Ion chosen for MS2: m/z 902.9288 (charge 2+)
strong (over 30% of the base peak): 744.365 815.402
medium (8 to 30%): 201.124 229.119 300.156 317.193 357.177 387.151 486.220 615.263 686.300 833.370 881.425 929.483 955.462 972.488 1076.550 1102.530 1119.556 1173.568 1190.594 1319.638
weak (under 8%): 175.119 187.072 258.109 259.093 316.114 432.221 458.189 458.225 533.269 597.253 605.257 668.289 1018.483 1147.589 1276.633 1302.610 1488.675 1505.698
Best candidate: DLAGEEAFR[+0.9840]APNTDAAR (0.99)
Modifications: citrullination on R9
Monoisotopic mass: 1803.8388 Da
Cleavages seen: 13 of 16
Organism: Homo sapiens
Observed mass: 1803.843 Da
Order not fixed by the main ion series: D1-L2, P11-N12
Fragment matches:
y1	175.119
y3	317.193
y4	432.221
y5	533.269
y7	744.365
y8	815.402
y9	972.488
y10	1119.556
y11	1190.594
y12	1319.638
y14	1505.698
b2	229.119
b3	300.156
b4	357.177
b5	486.220
b6	615.263
b7	686.300
b8	833.370
b14	1488.675
y9-NH3	955.462
y10-NH3	1102.530
y11-NH3	1173.568
y12-NH3	1302.610
b6-H2O	597.253
b7-H2O	668.289
a2	201.124
a5	458.225
internal GE	187.072
internal AGE	258.109
internal EE	259.093
internal GEE	316.114
internal AGEE	387.151

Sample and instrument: organism=Homo sapiens. Experimental condition: material: saliva; clinical group: healthy; fraction: 1. Enzyme used for proteolysis: trypsin. Fragmentation was carried out by HCD.